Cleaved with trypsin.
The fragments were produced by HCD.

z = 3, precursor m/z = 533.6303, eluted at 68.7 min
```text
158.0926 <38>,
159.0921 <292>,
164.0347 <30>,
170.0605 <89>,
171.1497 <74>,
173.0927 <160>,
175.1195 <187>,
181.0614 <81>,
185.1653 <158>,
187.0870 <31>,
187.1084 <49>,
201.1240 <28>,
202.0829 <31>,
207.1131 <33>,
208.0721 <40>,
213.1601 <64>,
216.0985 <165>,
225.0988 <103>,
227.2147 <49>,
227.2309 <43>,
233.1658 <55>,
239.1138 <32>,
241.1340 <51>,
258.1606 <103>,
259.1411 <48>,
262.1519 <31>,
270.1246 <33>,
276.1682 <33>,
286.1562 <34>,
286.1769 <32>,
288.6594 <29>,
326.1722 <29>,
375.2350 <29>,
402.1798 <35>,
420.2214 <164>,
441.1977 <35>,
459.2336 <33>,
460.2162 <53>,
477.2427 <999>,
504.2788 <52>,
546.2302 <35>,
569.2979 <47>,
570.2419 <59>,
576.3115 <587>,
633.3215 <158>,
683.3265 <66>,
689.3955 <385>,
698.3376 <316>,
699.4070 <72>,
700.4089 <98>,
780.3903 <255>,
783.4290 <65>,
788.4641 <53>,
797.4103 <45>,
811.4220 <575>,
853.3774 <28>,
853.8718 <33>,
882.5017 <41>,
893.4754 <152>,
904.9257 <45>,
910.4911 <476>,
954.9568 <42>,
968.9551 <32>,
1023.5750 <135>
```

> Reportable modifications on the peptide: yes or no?
No, there is none to report.

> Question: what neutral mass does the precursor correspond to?
With 1.00728 as the proton mass, (m/z − 1.00728) × 3 = 1597.869 Da.

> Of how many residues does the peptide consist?
15 residues long.

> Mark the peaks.
175.1195 y1, 276.1682 y2, 420.2214 y4, 477.2427 y5, 576.3115 y6, 288.6594 y6++, 689.3955 y7, 788.4641 y8, 569.2979 b5, 698.3376 b6, 811.4220 b7, 910.4911 b8, 1023.5750 b9, 158.0926 y1-NH3, 259.1411 y2-NH3, 459.2336 y5-H2O, 460.2162 y5-NH3, 783.4290 a7, 882.5017 a8, 185.1653 internal IV-CO, 202.0829 internal GGS, 213.1601 internal IV, 326.1722 internal PDI, 441.1977 internal PDID, 570.2419 internal PDIDE, 683.3265 internal PDIDEI

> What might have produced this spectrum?
KPDIDEIVLVGGSTR 99%

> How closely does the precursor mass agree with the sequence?
The m/z calculates to 533.6298, so the error is +1.0 ppm.

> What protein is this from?
Endoplasmic reticulum chaperone BIP (hspa5, Q7SZD3), residues 351 to 365.